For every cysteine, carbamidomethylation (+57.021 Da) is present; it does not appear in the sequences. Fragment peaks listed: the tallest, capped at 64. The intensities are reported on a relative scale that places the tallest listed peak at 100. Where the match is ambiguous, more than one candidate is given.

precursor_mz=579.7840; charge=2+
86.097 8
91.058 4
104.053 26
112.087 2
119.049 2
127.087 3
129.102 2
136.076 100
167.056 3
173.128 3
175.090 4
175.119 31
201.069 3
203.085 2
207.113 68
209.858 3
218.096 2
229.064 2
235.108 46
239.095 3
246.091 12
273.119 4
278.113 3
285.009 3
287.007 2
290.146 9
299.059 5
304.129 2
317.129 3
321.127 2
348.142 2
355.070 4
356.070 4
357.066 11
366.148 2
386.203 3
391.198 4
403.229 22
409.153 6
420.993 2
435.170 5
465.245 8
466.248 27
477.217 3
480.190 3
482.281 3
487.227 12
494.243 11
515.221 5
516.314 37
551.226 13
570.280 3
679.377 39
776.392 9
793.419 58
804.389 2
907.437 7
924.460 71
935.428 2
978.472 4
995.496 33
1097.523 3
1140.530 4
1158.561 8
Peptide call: YAMNYLIDR
Match confidence: 0.99
Modified residues: none | Calculated monoisotopic mass: 1157.5539 Da | Precursor error: -0.4 ppm | Backbone bonds with an ion: 8 of 8 | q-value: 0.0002 | Protein match: Peptide/opine/nickel ABC uptake transporter, substrate-binding protein (NCAV_0776, A0A2K5AQR5) | Protein positions: 123-131 | Residues whose order the peaks leave open: none
Peak assignments:
136.08  imm(Y)
924.46  y7
207.11  a2
793.42  y6
235.11  b2
679.38  y5
516.31  y4
995.50  y8
175.12  y1
104.05  imm(M)
403.23  y3
246.09  internal MN
776.39  y6-NH3
290.15  y2
86.10  imm(L/I)
1158.56  precursor
907.44  y7-NH3
409.15  internal MNY
391.20  internal NYL
175.09  internal AM-CO
273.12  y2-NH3
978.47  y8-NH3
278.11  internal NY
480.19  b4
317.13  internal AMN
386.20  y3-NH3
218.10  internal MN-CO
203.09  internal AM
366.15  b3
112.09  imm(R-NH3)

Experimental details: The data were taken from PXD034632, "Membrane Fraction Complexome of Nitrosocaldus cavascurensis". The sample originates from Candidatus Nitrosocaldus cavascurensis. The study investigates the subunit composition of the archaeal ammonia monooxygenase (AMO) complex using blue-native PAGE complexome profiling of membrane protein complexes. This dataset covers the thermophilic ammonia-oxidizing archaeon Nitrosocaldus cavascurensis, grown as a bioreactor batch culture; selected gel bands from one membrane preparation were analysed by mass spectrometry. Enzyme: trypsin. MS instrument: Q Exactive HF. Charge deconvolution was applied to those fragments whose charge was readable.